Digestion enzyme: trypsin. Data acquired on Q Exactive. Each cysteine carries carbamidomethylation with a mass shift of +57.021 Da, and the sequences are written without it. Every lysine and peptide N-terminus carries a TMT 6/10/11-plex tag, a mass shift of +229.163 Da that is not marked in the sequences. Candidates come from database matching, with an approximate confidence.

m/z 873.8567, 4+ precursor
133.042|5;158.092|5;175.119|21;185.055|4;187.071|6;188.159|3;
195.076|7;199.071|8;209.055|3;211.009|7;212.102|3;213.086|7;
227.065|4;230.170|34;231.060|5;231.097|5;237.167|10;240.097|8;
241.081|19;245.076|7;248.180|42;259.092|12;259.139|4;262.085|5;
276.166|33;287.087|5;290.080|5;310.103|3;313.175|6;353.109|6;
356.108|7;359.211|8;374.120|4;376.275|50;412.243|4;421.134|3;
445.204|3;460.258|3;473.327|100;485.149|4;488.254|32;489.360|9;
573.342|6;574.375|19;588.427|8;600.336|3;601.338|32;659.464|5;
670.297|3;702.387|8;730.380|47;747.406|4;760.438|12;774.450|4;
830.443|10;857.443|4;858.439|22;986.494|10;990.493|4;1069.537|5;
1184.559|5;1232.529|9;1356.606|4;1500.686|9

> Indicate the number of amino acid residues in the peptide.
It has 25 residues.

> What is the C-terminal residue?
K, that is, lysine.

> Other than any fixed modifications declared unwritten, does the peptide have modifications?
Yes, record phosphorylation on T7.

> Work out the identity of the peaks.
376.275 [y1 +K], 473.327 [y2 +P], 237.167 [y2 2+], 574.375 [y3 +T], 760.438 [y5 +GE], 359.211 [b1 +E], 488.254 [b2 +E], 601.338 [b3 +L], 730.380 [b4 +E], 858.439 [b5 +Q], 986.494 [b6 +Q], 1069.537 [b7-H3PO4], 1184.559 [b8-H3PO4], 1356.606 [b10-H3PO4], 460.258 [a2], 573.342 [a3], 702.387 [a4], 830.443 [a5], 187.071 [int(GE)], 213.086 [int(ET-H2O)], 227.065 [int(ED-H2O)], 231.097 [int(ET)], 241.081 [int(EE-H2O)], 245.076 [int(ED)], 259.092 [int(EE)], 262.085 [int(CE-CO)], 290.080 [int(CE)], 356.108 [int(EED-H2O)], 374.120 [int(EED)], 133.042 [imm(C(cam))], 230.170 [tag ion]

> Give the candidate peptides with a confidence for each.
EELEQQT[Phospho]DGDCEEDEEEENDGETPK
Reliability: very high, 99%
Alternatives: none found

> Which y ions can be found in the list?
y1, y2, y3 and y5.

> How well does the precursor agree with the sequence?
Compared with the calculated m/z (873.8566), the error amounts to +0.1 ppm.

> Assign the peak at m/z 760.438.
The peak at m/z 760.438 is the ion y5, which here means the last 5 residues (GETPK), charge 1+.